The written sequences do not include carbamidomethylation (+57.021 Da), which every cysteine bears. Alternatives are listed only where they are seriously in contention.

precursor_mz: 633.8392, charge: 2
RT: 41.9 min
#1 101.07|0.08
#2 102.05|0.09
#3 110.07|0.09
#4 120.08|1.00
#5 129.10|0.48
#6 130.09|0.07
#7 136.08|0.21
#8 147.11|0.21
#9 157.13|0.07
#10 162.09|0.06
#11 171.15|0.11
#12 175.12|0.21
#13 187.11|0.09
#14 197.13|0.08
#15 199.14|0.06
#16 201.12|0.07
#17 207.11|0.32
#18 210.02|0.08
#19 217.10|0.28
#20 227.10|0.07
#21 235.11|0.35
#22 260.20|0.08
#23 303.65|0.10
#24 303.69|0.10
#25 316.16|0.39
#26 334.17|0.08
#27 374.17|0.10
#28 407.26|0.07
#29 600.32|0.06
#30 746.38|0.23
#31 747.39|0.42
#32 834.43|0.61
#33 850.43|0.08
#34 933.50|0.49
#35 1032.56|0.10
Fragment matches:
102.05,imm(E)
120.08,imm(F)
129.10,y1-18
130.09,y1-17
147.11,y1
171.15,VV-28 internal
187.11,SV internal
199.14,VV internal
207.11,a2
217.10,b2-18
227.10,PE internal
235.11,b2
260.20,y2
316.16,b3-18
334.17,b3
374.17,PEF internal
407.26,y3
747.39,y6
834.43,y7
933.50,y8
1032.56,y9
Possible sequences:
1. FSVVSNPEFLK (98%)
Modified residues: none
Calculated mass: 1265.6656 Da
Backbone bonds with an ion: 7 of 10
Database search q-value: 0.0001
Observed mass: 1265.664 Da

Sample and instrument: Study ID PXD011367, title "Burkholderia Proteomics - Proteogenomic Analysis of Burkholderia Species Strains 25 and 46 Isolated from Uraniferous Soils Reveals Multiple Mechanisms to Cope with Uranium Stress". Sample organism: Burkholderia sp. H5.7(2011). Experimental condition: strain: SRS-46; genome: SAMN08567954; material: cells; treatment: untreated (no uranium); dose: 0 µM uranium; time: 1 day; medium: 4 M medium with 0.04% yeast extract. The peptides come from proteins digested with trypsin. Note that the instrument was Q Exactive.